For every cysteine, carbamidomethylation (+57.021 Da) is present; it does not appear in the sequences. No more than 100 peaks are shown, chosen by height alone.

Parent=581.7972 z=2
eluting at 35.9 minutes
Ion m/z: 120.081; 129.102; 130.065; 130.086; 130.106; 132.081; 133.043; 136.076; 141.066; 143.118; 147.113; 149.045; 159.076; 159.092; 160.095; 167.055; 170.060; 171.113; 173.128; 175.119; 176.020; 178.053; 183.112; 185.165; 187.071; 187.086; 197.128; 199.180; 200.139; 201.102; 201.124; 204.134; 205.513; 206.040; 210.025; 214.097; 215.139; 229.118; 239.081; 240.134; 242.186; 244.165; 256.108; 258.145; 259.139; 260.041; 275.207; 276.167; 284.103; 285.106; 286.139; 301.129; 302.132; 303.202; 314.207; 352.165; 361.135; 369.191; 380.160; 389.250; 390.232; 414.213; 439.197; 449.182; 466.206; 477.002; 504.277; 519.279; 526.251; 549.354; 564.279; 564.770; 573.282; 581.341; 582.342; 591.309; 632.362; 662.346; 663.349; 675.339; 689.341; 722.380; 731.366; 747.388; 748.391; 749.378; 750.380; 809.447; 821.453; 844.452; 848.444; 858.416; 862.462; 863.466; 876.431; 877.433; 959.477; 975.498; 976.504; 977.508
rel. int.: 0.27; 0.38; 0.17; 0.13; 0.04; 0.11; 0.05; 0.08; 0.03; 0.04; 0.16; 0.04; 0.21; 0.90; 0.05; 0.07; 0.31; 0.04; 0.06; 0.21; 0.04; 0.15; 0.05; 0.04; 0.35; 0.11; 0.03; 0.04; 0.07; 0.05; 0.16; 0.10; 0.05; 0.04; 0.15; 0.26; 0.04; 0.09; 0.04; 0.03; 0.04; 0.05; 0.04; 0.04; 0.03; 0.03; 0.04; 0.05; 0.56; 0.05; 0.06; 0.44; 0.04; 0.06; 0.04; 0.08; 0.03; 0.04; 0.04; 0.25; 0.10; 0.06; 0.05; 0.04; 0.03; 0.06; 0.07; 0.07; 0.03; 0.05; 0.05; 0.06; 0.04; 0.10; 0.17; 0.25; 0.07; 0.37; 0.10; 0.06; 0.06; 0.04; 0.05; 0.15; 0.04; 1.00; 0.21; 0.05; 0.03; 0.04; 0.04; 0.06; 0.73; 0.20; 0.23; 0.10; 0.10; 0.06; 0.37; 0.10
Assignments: 141.07 internal SA-H2O; 159.08 internal SA; 159.09 immonium W; 160.10 immonium W iso1; 173.13 internal LS-CO; 175.12 y1; 183.11 internal LS-H2O; 197.13 internal IT-H2O; 201.12 internal LS; 215.14 internal IT; 229.12 internal DI; 259.14 y2-NH3; 276.17 y2; 284.10 b2-NH3; 285.11 b2-NH3 iso1; 301.13 b2; 302.13 b2 iso1; 361.14 internal SASD; 389.25 y3; 414.21 b3; 504.28 y4; 573.28 precursor-NH3^2; 591.31 y5; 662.35 y6; 663.35 y6 iso1; 731.37 y7-H2O; 749.38 y7; 750.38 y7 iso1; 844.45 y8-H2O; 862.46 y8; 863.47 y8 iso1; 959.48 y9-NH3; 976.50 y9; 977.51 y9 iso1
Interpretation: WNLSASDITR, confident
Chemical formula: C50H79N15O17 | Precursor mass error: +1.7 ppm | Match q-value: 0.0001 | Source protein: Astacin-like metalloendopeptidase (ASTL, Q6HA08) | Protein positions: 265-274 | Protein's organism: Homo sapiens | Neutral mass: 1161.580 Da | Residues the ladder does not order: none
Apparently also in the isolation window: DAVEDLESVGK, 2+, precursor 581.28. Ions: 147.11 y1; 187.07 b2; 204.13 y2; 286.14 b3; 303.20 y3; 390.23 y4; 519.28 y5; 632.36 y6; 747.39 y7; 876.43 y8; 975.50 y9

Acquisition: Sample source (organism): Homo sapiens. Proteolysis was carried out with trypsin. Setup: Q Exactive HF, HCD.